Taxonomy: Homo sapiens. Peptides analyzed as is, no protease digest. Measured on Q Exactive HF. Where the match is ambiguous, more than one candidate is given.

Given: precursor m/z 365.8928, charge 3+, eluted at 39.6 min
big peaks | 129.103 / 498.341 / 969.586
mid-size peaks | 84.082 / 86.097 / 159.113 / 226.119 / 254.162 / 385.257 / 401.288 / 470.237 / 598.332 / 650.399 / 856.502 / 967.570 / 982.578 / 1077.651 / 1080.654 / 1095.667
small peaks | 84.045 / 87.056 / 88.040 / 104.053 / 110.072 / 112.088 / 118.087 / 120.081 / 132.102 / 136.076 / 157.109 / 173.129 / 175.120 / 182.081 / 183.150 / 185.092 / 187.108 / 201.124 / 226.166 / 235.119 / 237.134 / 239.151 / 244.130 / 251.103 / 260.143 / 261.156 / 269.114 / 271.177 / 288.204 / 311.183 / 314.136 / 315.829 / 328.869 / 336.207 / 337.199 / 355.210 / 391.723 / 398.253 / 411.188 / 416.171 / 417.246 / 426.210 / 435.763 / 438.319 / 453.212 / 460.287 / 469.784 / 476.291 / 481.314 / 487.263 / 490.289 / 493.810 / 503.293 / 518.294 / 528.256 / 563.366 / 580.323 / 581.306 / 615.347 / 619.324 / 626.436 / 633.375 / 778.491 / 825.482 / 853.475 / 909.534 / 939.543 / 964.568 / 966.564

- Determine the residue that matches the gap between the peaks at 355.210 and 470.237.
  gap=115.027; residue=aspartate (D); residue mass=115.027

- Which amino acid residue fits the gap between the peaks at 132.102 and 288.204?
  Gap: 156.102 | Match: arginine (R) | Residue mass: 156.101

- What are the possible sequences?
  RPTDKPLRL (confidence 99%)

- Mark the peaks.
  - 132.102: y(1)
- 288.204: y(2)
- 401.288: y(3)
- 498.341: y(4)
- 626.436: y(5)
- 254.162: b(2)
- 355.210: b(3)
- 470.237: b(4)
- 598.332: b(5)
- 964.568: b(8)
- 271.177: y(2)-NH3
- 481.314: y(4)-NH3
- 825.482: y(7)-NH3
- 237.134: b(2)-NH3
- 337.199: b(3)-H2O
- 453.212: b(4)-NH3
- 580.323: b(5)-H2O
- 581.306: b(5)-NH3
- 226.166: a(2)
- 1095.667: prec
- 314.136: int(PTD)
- 84.082: immonium K-NH3
- 86.097: immonium L/I
- 88.040: immonium D
- 112.088: immonium R-NH3

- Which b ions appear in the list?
  b2, b3, b4, b5 and b8.

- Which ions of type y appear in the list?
  y1, y2, y3, y4 and y5.

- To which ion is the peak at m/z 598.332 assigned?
  m/z 598.332 is assigned as b(5), that is, the first 5 residues (RPTDK), charge 1+.